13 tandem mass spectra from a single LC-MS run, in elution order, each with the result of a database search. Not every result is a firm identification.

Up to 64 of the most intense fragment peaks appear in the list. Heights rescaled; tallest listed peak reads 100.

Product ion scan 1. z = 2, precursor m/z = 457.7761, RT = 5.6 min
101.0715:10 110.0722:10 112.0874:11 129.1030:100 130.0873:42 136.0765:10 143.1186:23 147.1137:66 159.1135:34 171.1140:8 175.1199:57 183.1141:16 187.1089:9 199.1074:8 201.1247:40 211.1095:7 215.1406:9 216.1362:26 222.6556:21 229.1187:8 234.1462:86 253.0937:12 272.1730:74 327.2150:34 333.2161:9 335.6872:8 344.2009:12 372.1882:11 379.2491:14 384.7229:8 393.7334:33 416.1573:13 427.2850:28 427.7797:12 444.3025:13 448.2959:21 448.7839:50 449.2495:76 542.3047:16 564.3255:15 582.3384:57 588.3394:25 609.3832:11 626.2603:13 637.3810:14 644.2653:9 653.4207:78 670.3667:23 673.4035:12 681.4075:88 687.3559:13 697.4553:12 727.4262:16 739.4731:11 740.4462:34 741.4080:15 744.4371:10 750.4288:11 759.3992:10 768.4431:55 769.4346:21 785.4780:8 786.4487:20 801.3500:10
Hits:
  K[Acetyl]RSLPGSK (35%)
Explained peaks:
y1	147.1137
y2	234.1462
y6	588.3394
y7	744.4371
b2	327.2150
b6	681.4075
b7	768.4431
b7²⁺	384.7229
y1-H2O	129.1030
y1-NH3	130.0873
y2-H2O	216.1362
b7-H2O	750.4288
a1	143.1186
a7	740.4462
immonium R-NH3	112.0874

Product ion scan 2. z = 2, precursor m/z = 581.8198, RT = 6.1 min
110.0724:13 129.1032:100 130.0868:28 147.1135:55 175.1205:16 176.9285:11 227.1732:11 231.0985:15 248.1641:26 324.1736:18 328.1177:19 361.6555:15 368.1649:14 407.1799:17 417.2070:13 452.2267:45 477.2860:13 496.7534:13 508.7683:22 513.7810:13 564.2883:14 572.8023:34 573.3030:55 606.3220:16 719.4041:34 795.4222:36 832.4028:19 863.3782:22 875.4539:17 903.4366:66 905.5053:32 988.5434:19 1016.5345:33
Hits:
  KRMSAEEAIK (55%)
Explained peaks:
y1	147.1135
b7	832.4028
b8	903.4366
b8²⁺	452.2267
b9	1016.5345
b9²⁺	508.7683
y1-H2O	129.1032
y1-NH3	130.0868
precursor-H2O²⁺	572.8023
precursor-NH3²⁺	573.3030

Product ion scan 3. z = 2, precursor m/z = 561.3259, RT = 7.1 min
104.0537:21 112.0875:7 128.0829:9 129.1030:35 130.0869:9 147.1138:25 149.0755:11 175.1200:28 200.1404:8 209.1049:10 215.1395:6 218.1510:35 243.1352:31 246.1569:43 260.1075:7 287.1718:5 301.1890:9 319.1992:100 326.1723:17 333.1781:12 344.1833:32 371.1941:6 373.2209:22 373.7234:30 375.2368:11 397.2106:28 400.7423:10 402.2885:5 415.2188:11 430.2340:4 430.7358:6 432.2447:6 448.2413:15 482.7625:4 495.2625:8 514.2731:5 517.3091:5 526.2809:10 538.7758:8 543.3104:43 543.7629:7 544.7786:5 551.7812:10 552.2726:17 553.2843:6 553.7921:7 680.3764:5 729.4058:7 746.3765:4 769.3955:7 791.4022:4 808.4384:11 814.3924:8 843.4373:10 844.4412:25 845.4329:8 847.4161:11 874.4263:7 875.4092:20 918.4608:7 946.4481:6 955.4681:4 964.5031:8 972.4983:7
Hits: no confident match

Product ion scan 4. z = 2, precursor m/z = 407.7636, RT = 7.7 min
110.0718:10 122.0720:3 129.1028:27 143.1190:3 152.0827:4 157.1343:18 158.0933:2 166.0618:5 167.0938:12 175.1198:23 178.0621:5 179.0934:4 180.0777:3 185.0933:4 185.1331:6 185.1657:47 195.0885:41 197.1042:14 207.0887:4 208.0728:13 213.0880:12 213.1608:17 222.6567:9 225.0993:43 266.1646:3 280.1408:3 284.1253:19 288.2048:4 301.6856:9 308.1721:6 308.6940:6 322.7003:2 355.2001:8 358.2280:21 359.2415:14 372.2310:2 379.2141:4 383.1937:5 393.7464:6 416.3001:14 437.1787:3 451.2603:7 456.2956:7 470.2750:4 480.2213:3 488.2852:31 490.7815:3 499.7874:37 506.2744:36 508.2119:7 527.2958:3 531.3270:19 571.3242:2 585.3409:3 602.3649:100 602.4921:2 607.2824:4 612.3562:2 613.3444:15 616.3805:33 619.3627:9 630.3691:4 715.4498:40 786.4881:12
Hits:
  VLADIKR (80%)
Explained peaks:
y1	175.1198
y3	416.3001
y4	531.3270
y4²⁺	266.1646
y5	602.3649
y5²⁺	301.6856
y6	715.4498
y6²⁺	358.2280
b2	213.1608
y1-NH3	158.0933
y5-NH3	585.3409
a2	185.1657
Looks chimeric with: SHPDAVKEALR (3+), giving b2 225.0993, y2 288.2048, y3 359.2415, b4 437.1787, y4 488.2852, b6 607.2824, y5 616.3805, y7 786.4881

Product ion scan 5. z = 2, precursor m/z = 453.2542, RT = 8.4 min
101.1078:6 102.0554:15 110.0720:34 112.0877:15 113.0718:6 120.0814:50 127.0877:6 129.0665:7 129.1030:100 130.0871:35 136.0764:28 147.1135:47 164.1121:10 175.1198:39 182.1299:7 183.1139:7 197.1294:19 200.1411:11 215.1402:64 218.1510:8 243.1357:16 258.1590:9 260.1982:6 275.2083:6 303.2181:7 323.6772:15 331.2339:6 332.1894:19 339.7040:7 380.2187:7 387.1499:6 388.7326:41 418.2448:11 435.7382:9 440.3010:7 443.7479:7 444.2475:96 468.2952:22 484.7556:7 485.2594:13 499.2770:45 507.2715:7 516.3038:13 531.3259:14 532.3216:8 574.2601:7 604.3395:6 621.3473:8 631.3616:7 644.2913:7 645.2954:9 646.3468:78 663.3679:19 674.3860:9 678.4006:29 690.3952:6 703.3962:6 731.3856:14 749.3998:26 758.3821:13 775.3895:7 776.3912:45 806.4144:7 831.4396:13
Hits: none found

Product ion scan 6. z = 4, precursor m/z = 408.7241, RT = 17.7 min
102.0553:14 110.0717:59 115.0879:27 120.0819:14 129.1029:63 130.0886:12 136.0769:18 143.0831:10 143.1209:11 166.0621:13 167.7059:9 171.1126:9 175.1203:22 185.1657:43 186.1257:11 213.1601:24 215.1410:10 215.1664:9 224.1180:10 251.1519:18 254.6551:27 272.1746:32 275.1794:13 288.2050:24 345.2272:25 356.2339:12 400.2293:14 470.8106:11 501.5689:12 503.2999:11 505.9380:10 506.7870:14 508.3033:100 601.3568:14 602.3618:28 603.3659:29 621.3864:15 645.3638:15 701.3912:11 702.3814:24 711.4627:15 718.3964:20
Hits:
  AAIHATGPYEIPHVR (75%)
Explained peaks:
y1	175.1203
y4	508.3033
y4²⁺	254.6551
y5	621.3864
b2	143.0831
a2	115.0879
immonium E	102.0553
immonium H	110.0717
immonium Y	136.0769

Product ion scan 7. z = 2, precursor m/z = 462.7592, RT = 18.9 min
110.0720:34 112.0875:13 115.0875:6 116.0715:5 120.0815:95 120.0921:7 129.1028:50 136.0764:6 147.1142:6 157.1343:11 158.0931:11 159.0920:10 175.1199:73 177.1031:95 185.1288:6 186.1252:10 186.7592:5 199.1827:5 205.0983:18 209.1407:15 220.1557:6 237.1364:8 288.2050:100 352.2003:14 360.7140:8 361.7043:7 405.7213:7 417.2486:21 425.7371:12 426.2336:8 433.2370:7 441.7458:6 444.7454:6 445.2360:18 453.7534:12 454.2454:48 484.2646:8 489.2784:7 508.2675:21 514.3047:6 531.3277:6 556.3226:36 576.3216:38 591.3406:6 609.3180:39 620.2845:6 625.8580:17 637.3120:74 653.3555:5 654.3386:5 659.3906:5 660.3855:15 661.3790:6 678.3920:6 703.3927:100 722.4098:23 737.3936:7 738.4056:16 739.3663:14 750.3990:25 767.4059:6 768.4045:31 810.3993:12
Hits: no reliable match

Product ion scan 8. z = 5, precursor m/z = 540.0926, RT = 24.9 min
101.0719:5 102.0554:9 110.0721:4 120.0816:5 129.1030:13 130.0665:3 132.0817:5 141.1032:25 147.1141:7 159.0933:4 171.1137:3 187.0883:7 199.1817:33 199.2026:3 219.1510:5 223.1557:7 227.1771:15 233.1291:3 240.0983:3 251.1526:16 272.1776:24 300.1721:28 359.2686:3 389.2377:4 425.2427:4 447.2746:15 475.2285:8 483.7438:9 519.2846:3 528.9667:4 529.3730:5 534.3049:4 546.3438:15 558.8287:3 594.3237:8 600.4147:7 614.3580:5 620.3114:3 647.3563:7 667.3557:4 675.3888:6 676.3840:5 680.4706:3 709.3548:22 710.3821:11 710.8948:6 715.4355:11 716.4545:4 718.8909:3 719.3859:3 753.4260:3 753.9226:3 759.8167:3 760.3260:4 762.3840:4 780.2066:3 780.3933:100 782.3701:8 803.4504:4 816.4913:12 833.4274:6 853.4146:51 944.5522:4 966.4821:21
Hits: no peptide assigned

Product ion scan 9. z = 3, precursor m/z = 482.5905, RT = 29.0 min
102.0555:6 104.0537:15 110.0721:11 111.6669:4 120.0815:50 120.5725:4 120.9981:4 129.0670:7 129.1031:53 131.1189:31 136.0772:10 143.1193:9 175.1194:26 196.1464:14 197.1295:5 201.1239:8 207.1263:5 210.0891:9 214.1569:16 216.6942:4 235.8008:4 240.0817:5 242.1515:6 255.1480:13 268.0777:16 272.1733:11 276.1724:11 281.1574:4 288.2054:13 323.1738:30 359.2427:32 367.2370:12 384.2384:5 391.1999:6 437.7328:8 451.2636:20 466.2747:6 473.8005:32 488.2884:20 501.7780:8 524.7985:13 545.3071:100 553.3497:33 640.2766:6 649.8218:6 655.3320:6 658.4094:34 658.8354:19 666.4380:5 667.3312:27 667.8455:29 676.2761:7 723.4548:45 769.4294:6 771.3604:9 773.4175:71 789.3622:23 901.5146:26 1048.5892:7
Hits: none found

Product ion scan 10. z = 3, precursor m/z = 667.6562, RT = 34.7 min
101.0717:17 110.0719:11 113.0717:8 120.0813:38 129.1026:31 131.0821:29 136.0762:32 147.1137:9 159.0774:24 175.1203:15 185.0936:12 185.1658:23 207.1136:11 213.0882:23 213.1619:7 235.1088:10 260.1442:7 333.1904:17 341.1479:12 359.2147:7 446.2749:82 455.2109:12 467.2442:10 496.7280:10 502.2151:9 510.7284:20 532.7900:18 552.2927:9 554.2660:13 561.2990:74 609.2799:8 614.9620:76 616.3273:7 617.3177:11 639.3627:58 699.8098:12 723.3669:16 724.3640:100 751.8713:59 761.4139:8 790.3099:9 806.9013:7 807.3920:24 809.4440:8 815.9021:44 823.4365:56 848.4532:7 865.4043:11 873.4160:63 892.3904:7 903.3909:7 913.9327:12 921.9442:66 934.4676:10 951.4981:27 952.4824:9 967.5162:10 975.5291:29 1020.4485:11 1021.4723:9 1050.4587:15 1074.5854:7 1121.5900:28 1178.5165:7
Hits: no reliable match

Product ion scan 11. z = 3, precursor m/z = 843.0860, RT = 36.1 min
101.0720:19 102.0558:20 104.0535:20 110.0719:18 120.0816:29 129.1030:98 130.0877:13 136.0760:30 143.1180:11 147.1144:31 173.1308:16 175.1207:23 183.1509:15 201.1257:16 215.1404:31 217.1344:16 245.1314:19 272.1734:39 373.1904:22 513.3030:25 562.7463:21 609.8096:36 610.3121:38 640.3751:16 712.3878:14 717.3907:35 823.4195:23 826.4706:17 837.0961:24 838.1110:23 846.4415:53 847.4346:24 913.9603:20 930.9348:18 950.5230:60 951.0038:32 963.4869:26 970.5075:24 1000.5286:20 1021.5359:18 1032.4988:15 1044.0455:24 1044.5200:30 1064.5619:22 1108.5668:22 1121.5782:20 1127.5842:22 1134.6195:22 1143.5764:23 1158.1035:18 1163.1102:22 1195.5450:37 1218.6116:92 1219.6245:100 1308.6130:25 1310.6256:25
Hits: unidentified

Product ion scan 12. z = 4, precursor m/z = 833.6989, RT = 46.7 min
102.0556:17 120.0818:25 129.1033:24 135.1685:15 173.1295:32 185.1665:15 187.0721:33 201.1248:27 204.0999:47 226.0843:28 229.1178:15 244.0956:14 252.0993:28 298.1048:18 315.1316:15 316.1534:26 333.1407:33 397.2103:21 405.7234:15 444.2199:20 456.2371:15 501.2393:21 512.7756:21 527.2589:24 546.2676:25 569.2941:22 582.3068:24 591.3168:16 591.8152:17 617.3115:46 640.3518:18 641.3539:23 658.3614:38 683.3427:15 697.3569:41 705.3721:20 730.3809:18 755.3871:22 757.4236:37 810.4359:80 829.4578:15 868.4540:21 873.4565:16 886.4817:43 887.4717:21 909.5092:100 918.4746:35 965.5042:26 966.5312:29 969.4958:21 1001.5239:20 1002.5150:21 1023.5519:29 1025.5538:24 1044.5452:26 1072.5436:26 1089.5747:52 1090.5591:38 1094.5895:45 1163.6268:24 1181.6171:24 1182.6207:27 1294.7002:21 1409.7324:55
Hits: no confident match

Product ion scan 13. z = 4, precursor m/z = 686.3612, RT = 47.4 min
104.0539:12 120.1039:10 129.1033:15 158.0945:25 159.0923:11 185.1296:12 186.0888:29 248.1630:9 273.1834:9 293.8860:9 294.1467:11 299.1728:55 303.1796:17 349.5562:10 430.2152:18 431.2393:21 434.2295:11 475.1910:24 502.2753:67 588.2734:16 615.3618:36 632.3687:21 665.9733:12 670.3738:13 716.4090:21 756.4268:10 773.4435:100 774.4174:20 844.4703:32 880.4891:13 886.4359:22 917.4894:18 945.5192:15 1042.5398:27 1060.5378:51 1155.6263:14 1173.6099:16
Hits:
  IAWEEAEHASKFAELLGEVVVADTK (60%)
Explained peaks:
y2	248.1630
y4	434.2295
y6	632.3687
b2	185.1296
y1-H2O	129.1033
y16-H2O²⁺	844.4703
y17-NH3²⁺	880.4891
immonium W	159.0923
Looks chimeric with: NAIMIDDIIDTAGTIAQGAR (3+), giving b2 186.0888, b3 299.1728, y3 303.1796, b4 430.2152, y4 431.2393, y5 502.2753, y6 615.3618, y7 716.4090, y10 945.5192

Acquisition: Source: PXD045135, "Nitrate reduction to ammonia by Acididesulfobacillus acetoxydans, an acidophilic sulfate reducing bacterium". Organism(s): Acididesulfobacillus acetoxydans. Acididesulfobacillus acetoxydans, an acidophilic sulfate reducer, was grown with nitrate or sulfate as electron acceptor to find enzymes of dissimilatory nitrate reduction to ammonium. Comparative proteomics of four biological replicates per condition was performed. Recorded for this sample: strain: DSM 29876; material: cells; medium: anoxic basal medium with glycerol and yeast extract; time: mid-exponential phase; treatment: nitrate as electron acceptor (20 mM nitrate). Cleaved with trypsin. Acquisition details: instrument Orbitrap Exploris 480, fragmentation HCD.